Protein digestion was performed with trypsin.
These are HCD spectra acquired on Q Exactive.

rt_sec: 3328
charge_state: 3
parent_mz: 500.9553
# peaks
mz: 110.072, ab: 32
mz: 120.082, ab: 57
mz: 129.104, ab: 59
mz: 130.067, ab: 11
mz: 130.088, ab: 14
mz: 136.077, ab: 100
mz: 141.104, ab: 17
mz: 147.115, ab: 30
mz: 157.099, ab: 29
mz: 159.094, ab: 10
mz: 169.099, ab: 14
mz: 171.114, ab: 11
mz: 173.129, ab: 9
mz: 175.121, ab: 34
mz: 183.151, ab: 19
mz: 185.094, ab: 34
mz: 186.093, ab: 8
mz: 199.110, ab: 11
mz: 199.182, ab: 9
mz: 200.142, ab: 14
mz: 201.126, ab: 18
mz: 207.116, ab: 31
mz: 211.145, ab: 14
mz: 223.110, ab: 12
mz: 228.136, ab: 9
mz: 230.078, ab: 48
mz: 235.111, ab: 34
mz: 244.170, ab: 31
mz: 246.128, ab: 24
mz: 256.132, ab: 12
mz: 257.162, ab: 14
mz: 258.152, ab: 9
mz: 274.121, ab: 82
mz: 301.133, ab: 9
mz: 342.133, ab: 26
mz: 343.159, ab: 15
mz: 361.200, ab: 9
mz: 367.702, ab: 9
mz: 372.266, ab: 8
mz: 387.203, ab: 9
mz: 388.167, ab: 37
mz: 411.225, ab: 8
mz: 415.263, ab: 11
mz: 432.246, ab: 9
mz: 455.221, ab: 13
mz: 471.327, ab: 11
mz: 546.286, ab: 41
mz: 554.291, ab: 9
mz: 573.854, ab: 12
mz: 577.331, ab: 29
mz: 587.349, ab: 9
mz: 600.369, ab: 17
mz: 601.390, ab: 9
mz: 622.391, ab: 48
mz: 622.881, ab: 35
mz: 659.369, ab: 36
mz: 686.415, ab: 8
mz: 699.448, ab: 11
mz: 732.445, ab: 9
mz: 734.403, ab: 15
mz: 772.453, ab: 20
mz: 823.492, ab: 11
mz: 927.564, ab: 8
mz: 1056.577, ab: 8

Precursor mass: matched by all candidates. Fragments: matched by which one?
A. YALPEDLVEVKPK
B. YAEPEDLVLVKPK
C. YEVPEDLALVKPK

Best fit: A

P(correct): 99%
Peak annotations: 129.104 y1-H2O, 130.088 y1-NH3, 136.077 Y immonium, 147.115 y1, 207.116 a2, 235.111 b2, 244.170 y2, 342.133 internal PED, 372.266 y3, 455.221 internal LPED, 471.327 y4, 554.291 internal PEDLV, 577.331 y10++, 600.369 y5, 699.448 y6, 927.564 y8